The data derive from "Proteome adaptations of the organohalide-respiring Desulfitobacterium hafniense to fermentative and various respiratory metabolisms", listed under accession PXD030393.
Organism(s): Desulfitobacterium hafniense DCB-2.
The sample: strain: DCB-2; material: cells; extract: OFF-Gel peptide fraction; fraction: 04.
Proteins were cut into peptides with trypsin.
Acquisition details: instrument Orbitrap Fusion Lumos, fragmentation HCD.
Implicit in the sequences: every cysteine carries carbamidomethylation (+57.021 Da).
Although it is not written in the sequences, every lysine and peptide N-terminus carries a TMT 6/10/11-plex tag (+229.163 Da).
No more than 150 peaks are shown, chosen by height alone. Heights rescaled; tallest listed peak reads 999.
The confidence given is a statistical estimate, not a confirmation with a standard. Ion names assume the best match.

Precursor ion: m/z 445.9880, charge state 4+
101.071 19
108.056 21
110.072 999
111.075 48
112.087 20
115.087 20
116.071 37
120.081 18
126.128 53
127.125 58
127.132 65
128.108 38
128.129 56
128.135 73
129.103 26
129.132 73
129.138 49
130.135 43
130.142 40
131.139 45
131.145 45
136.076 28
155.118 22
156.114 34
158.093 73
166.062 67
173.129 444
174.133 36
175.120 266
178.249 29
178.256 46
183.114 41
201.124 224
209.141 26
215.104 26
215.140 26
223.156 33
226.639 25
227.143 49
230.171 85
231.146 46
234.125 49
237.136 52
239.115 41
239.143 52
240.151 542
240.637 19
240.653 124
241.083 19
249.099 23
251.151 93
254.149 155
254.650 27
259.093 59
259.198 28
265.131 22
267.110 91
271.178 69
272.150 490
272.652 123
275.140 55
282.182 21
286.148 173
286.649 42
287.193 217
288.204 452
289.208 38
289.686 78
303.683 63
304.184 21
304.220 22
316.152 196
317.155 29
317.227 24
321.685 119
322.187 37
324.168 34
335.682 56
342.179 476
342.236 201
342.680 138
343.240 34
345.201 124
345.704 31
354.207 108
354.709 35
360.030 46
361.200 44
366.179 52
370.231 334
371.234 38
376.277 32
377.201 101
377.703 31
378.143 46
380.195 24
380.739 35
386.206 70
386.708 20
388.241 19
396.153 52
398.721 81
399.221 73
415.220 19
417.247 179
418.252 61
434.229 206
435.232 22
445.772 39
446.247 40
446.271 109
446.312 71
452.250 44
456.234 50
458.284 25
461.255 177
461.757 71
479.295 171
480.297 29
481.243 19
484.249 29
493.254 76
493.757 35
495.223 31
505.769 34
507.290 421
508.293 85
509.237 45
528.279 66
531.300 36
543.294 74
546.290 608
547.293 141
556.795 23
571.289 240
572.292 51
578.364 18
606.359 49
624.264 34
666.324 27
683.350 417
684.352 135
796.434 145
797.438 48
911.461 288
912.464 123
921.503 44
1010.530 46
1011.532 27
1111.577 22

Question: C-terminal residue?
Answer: Arginine, i.e. R.

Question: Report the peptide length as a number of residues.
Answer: It has 13 residues.

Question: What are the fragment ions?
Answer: 110.072 = imm(H), 111.075 = imm(H) isotope, 112.087 = imm(R-NH3), 126.128 = reporter ion, 127.125 = reporter ion, 127.132 = reporter ion, 128.129 = reporter ion, 128.135 = reporter ion, 129.132 = reporter ion, 129.138 = reporter ion, 130.135 = reporter ion, 130.142 = reporter ion, 131.139 = reporter ion, 131.145 = reporter ion, 158.093 = y1-NH3+, 173.129 = VT-CO internal, 174.133 = VT-CO internal isotope, 175.120 = y1+, 183.114 = VT-H2O internal, 201.124 = VT internal, 209.141 = HV-CO internal, 215.104 = VD internal, 223.156 = IH-CO internal, 230.171 = cleaved tag, 237.136 = HV internal, 239.115 = HE-CO internal, 241.083 = EE-H2O internal, 249.099 = HE-H2O internal, 251.151 = IH internal, 259.093 = EE internal, 259.198 = a1+, 267.110 = HE internal, 271.178 = y2-NH3+, 286.148 = b3++, 286.649 = b3++ isotope, 287.193 = b1+, 288.204 = y2+, 289.208 = y2+ isotope, 316.152 = TVD internal, 317.155 = TVD internal isotope, 335.682 = b4++, 342.179 = y5++, 342.680 = y5++ isotope, 366.179 = DIH internal, 370.231 = b2-CH4SO+, 371.234 = b2-CH4SO+ isotope, 377.201 = b5-H2O++, 377.703 = b5-H2O++ isotope, 378.143 = HEE-H2O internal, 380.195 = IHE internal, 386.206 = b5++, 386.708 = b5++ isotope, 396.153 = HEE internal, 398.721 = y6++, 399.221 = y6++ isotope, 415.220 = VTVD internal, 417.247 = y3+, 418.252 = y3+ isotope, 434.229 = b2+, 435.232 = b2+ isotope, 456.234 = y7++, 484.249 = b7-H2O++, 493.254 = b7++, 493.757 = b7++ isotope, 495.223 = DIHE internal, 505.769 = y8++, 507.290 = b3-CH4SO+, 508.293 = b3-CH4SO+ isotope, 509.237 = IHEE internal, 528.279 = y4-H2O+, 543.294 = a3+, 546.290 = y4+, 547.293 = y4+ isotope, 571.289 = b3+, 572.292 = b3+ isotope, 606.359 = b4-CH4SO+, 666.324 = y5-NH3+, 683.350 = y5+, 684.352 = y5+ isotope, 796.434 = y6+, 797.438 = y6+ isotope, 911.461 = y7+, 912.464 = y7+ isotope, 921.503 = b7-CH4SO+, 1010.530 = y8+, 1011.532 = y8+ isotope, 1111.577 = y9+

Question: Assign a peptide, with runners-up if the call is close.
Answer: GM(ox)HVTVDIHEEIR
How sure: 0.99

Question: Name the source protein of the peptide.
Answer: Cobalamin (Vitamin B12) biosynthesis CbiX protein (Dhaf_1302, B8G240), residues 73 to 85.

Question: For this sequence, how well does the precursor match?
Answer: The calculated m/z comes out at 445.9858, for an error of +5.0 ppm.

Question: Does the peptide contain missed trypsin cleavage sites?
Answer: Count: 0.

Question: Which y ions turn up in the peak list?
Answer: y1, y2, y3, y4, y5, y6, y7, y8 and y9.